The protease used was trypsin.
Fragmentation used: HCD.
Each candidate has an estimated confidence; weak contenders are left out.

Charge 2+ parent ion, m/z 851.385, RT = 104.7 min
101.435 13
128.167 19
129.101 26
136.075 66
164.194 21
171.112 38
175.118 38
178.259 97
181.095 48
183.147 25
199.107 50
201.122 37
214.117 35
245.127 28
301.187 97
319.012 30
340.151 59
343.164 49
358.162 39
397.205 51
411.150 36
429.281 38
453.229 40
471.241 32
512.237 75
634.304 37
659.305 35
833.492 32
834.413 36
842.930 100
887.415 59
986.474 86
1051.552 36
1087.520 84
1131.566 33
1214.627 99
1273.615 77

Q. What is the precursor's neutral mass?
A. A neutral mass of 1700.755 Da follows from (m/z − 1.00728) × 2.

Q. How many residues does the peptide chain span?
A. The peptide has 14 residues.

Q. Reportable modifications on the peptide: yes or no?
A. Yes, the peptide has deamidation on N11.

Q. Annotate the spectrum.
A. 397.205 y3, 512.237 y4, 659.305 y5, 887.415 y7, 986.474 y8, 1087.520 y9, 1273.615 y10, 129.101 y1-H2O, 411.150 b4-H2O, 136.075 imm Y

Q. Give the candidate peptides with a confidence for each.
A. DDPTWTVDLFN[Deamidated]SYK
ID confidence: confident, 98%

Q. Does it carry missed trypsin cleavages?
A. None present.

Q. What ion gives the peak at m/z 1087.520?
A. It is y9 at m/z 1087.520: the last 9 residues (TVDLFNSYK), charge 1+.

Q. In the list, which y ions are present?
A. y3, y4, y5, y7, y8, y9 and y10.